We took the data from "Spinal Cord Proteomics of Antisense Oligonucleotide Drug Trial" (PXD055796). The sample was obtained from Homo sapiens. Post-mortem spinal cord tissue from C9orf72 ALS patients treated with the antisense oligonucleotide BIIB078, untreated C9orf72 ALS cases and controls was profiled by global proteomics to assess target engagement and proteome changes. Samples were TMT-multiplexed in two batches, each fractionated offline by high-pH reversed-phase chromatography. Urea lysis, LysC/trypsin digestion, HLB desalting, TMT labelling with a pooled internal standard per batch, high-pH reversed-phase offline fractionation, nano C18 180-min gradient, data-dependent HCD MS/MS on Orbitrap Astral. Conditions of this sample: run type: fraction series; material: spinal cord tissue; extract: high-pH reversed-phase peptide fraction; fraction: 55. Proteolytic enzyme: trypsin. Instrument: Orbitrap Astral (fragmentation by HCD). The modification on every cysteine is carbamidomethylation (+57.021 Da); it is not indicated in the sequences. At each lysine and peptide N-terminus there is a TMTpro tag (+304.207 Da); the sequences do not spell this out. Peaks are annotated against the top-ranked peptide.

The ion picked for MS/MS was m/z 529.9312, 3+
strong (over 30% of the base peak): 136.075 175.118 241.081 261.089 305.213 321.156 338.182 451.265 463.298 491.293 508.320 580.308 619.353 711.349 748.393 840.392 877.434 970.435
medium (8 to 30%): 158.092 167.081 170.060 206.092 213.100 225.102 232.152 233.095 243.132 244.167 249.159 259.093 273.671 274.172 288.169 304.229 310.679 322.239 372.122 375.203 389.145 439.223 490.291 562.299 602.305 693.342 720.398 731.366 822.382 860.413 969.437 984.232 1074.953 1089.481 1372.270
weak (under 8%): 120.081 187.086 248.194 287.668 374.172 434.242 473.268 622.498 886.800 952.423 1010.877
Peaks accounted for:
175.118  y1
338.182  y2
451.265  y3
580.308  y4
711.349  y5
840.392  y6
969.437  y7
491.293  b1
619.353  b2
748.393  b3
877.434  b4
158.092  y1-NH3
321.156  y2-NH3
434.242  y3-NH3
562.299  y4-H2O
693.342  y5-H2O
822.382  y6-H2O
731.366  b3-NH3
860.413  b4-NH3
463.298  a1
720.398  a3
233.095  int EM-CO
241.081  int EE-H2O
243.132  int EL
259.093  int EE
261.089  int EM
374.172  int MEL
136.075  imm. Y
305.213  tag ion
Hits:
1) WQEEMELYR [99%]
Modifications: only the fixed ones; Molecular formula: C65[13C]7H107N15[15N]2O21S; Calculated mass: 1586.7724 Da; Mass error: -0.4 ppm; Cleavages seen: 8 of 8; Neutral mass: 1586.772 Da; Residues whose order the peaks leave open: none